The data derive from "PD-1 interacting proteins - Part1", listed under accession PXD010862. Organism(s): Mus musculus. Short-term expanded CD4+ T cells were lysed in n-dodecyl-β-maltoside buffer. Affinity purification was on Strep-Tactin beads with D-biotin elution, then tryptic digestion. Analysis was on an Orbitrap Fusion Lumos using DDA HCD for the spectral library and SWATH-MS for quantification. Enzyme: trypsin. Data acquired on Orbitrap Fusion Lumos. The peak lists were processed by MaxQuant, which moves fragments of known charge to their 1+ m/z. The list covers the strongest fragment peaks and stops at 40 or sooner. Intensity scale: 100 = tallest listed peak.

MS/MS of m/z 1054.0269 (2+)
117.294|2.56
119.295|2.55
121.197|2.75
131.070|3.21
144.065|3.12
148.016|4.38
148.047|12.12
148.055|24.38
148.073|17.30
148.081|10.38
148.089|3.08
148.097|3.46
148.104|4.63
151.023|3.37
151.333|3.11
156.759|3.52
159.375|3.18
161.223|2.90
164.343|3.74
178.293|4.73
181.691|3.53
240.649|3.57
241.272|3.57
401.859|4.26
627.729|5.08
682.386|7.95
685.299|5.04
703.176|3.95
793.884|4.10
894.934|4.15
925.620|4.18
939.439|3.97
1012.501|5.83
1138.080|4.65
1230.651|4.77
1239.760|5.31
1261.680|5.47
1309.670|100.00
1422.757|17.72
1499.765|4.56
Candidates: {"EFFNFLPLSSQDPAPIRE": 0.60}
Measured neutral mass: 2106.039 Da
Fragment annotation:
m/z 1309.670: y12
m/z 1422.757: y13
m/z 682.386: y6
m/z 1012.501: y9
m/z 685.299: b5